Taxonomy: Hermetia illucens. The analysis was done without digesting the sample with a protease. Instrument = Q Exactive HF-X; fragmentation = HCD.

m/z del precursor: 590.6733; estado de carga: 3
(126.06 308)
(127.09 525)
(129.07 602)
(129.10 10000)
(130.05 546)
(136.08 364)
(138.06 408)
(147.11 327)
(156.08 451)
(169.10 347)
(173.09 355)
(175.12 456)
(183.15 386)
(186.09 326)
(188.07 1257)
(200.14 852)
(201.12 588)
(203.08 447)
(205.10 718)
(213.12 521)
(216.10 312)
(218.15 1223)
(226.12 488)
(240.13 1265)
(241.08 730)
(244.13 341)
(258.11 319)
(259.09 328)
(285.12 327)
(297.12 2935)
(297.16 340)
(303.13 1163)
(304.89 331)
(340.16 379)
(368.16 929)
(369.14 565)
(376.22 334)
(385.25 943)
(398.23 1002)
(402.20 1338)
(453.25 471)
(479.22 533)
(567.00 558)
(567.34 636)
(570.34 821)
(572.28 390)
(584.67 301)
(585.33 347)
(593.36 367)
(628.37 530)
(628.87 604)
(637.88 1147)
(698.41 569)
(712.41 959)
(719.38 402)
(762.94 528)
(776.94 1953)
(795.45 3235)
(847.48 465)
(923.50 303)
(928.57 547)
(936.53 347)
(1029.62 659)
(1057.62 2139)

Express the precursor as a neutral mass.
1768.998 Da = 3 × (m/z − 1.00728).

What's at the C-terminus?
Alanine, symbol A.

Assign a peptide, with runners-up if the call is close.
[-17.0265]-QANAKPLKPRPAPAEKA
Assignment confidence: secure, 99%

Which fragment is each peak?
297.12 b3
776.94 b15^2
240.13 int APA
218.15 y2
637.88 y12^2
712.41 b14^2
368.16 b4
200.14 y2-18
628.87 y12-18^2
201.12 y2-17
479.22 b5-17
628.37 b12^2
340.16 a4
936.53 y9
297.16 b6^2
584.67 precursor-18^3

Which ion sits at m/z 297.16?
It is b6^2 at m/z 297.16: the first 6 residues (QANAKP), charge 2+.

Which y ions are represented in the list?
y2, y9 and y12.